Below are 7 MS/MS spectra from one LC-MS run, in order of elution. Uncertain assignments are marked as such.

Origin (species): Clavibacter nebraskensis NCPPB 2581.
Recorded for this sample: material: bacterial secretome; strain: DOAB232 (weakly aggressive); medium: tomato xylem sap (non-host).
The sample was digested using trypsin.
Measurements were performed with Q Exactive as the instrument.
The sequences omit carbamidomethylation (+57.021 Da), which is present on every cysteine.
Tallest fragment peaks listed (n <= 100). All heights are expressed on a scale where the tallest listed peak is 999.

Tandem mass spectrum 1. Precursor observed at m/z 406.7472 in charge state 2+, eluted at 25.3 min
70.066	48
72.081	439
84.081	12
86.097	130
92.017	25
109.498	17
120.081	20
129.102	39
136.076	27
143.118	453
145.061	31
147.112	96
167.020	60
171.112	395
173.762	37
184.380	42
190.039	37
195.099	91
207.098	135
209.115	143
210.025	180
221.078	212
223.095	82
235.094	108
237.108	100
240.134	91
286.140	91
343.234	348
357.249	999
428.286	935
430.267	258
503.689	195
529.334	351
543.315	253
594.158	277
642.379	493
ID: VAVDAPLK
Est. probability: 85%
Modified residues: none
Elemental formula: C37H65N9O11
Taxon: Clavibacter nebraskensis
Matched peaks: 147.112 y1, 357.249 y3, 428.286 y4, 543.315 y5, 642.379 y6, 171.112 b2, 129.102 y1-H2O, 143.118 a2, 286.140 int AVD, 70.066 P immonium, 72.081 V immonium, 84.081 K-NH3 immonium, 86.097 L/I immonium

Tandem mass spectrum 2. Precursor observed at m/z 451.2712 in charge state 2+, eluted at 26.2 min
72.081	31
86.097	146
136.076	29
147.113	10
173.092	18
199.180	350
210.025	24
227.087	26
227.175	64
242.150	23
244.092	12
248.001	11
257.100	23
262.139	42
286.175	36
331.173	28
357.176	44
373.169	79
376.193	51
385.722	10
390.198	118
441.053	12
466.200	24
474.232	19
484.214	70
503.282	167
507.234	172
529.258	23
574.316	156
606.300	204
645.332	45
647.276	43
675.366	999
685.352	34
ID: LITAIQDK
Est. probability: 95%
Modified residues: none
Elemental formula: C40H72N10O13
Taxon: Clavibacter nebraskensis
Matched peaks: 147.113 y1, 262.139 y2, 390.198 y3, 503.282 y4, 574.316 y5, 675.366 y6, 227.175 b2, 373.169 y3-NH3, 385.722 y7-H2O++, 199.180 a2, 173.092 int TA, 242.150 int IQ, 244.092 int QD, 286.175 int ITA, 357.176 int IQD, 86.097 L/I immonium
Apparently also in the isolation window: HSSTAYVVMSNR [z=3] - 376.193 y3, 484.214 b5, 507.234 y4, 606.300 y5, 647.276 b6

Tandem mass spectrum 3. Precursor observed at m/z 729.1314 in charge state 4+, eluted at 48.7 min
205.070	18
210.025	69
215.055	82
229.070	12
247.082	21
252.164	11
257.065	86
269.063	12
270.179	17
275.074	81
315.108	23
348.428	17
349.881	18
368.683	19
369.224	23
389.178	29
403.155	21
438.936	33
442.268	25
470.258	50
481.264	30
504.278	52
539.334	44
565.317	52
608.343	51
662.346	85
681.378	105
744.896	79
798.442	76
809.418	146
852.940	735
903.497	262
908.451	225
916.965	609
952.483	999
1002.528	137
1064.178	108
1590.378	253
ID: GLVAELGVGDVAQSEQFRPAAGVSAAQASK
Est. probability: 90%
Modified residues: none
Elemental formula: C125H205N37O43
Taxon: Clavibacter nebraskensis
Matched peaks: 504.278 y5, 662.346 y7, 744.896 y15++, 809.418 y16++, 852.940 y17++, 916.965 y18++, 952.483 y19++, 270.179 b3, 470.258 b5, 908.451 y18-NH3++, 442.268 a5

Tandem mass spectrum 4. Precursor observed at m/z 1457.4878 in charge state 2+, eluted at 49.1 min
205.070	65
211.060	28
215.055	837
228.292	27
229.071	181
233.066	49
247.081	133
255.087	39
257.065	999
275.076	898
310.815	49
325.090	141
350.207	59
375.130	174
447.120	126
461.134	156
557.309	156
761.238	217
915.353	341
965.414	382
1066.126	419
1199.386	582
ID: no confident match

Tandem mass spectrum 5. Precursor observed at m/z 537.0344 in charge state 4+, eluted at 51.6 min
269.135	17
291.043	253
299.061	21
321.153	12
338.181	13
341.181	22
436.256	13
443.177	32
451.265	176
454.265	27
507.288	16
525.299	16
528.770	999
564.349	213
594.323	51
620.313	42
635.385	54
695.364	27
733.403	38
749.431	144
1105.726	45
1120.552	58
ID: TPAALASTPTDEIQNAIIYR
Est. probability: 90%
Modified residues: none
Elemental formula: C94H153N25O32
Taxon: Clavibacter nebraskensis
Matched peaks: 338.181 y2, 451.265 y3, 564.349 y4, 635.385 y5, 749.431 y6, 341.181 b4, 454.265 b5, 525.299 b6, 321.153 y2-NH3, 436.256 b5-H2O, 507.288 b6-H2O, 594.323 b7-H2O, 695.364 b8-H2O, 443.177 int PTDE

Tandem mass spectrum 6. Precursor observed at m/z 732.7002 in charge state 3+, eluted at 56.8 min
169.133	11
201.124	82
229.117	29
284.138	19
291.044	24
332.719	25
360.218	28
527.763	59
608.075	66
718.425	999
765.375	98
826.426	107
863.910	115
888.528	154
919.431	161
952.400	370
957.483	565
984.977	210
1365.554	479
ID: no reliable match

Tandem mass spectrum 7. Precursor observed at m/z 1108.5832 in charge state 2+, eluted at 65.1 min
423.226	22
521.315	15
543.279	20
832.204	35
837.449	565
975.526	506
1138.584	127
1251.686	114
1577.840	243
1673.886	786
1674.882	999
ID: DLVNTPPLDLYPATFVDAVR
Est. probability: 60%
Matched peaks: 975.526 y9, 1138.584 y10, 1251.686 y11, 1673.886 y15, 837.449 y15++, 543.279 b5, 423.226 int PPLD, 1674.882 y15 M+1